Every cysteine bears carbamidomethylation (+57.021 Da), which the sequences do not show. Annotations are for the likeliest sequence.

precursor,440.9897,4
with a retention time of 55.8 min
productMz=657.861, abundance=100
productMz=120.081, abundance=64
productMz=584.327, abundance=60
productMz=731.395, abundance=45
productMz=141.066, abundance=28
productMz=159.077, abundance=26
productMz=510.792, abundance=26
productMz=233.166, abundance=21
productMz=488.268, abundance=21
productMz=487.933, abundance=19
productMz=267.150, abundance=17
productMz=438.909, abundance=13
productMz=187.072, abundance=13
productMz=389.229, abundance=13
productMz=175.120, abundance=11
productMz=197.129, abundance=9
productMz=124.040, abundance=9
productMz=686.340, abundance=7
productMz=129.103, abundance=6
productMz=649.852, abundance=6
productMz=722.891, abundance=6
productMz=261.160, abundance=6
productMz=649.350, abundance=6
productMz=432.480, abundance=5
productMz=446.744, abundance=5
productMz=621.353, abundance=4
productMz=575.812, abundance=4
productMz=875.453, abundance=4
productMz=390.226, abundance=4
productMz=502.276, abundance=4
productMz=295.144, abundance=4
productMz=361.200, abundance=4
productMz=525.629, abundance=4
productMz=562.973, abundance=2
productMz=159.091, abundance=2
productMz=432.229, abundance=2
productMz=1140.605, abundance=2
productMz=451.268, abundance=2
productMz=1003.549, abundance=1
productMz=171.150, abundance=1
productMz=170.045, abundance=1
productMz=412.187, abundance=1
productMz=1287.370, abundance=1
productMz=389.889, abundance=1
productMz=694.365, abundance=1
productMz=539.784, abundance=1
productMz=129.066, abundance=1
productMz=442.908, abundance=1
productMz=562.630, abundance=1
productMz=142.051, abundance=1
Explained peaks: y1 at 175.120, y2 at 361.200, y4 at 621.353, y5++ at 389.229, y6++ at 446.744, y7++ at 510.792, y8++ at 584.327, y8+++ at 389.889, y9++ at 657.861, y9+++ at 438.909, y10++ at 731.395, y10+++ at 487.933, y11+++ at 525.629, b2 at 187.072, y6-NH3 at 875.453, y7-NH3 at 1003.549, y7-NH3++ at 502.276, y8-NH3++ at 575.812, y9-NH3++ at 649.350, a2 at 159.077, internal-IF-CO at 233.166, internal-IF at 261.160, internal-FF-CO at 267.150, internal-FF at 295.144, imm F at 120.081, imm W at 159.091, y10+++ isotope at 488.268, y9-NH3++ isotope at 649.852
Putative peptide: GEIFFFKDRFIWR, very strong, 99%
Chemical formula: C88H121N21O18; Share of listed intensity explained: 84%; Source protein: 72 kDa type IV collagenase (MMP2, P08253); Neutral mass: 1759.930 Da

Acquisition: Organism of origin: Homo sapiens. The proteins had been digested by trypsin. The fragments were produced by HCD.